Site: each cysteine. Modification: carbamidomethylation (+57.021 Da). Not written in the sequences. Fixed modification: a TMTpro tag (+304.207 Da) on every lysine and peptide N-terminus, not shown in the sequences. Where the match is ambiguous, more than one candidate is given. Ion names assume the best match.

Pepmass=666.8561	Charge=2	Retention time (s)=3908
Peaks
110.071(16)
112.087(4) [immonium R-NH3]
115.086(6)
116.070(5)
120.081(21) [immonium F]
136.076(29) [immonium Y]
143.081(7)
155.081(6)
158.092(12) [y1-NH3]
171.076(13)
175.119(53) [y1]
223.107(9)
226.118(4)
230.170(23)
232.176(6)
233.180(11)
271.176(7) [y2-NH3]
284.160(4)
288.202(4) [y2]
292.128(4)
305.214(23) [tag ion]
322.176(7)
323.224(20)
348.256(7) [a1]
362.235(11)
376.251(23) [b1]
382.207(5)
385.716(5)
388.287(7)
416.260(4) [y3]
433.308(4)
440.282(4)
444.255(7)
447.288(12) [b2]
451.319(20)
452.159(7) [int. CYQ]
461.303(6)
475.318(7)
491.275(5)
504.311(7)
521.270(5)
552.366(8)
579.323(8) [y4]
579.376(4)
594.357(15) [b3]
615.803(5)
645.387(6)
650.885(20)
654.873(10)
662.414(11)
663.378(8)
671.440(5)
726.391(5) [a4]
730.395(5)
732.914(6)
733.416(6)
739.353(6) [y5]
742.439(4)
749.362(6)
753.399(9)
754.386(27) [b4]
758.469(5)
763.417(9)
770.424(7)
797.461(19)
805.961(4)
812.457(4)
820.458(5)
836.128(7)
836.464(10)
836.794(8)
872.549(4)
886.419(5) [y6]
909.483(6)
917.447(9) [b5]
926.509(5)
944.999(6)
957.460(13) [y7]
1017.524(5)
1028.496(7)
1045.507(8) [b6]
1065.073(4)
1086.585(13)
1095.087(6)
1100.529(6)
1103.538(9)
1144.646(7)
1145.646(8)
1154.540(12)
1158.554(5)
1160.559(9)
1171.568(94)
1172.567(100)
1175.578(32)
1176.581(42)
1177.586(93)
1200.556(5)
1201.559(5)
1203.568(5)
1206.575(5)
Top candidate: AAFCYQIR [high]
Monoisotopic mass: 1331.6981 Da | Precursor mass error: -0.3 ppm | Bond coverage: 7 of 7 | Species: Homo sapiens | Neutral mass: 1331.698 Da

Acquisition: The sample analysed here came from Homo sapiens. Protein digestion was performed with trypsin. How were the spectra acquired? On Orbitrap Exploris 480, using HCD.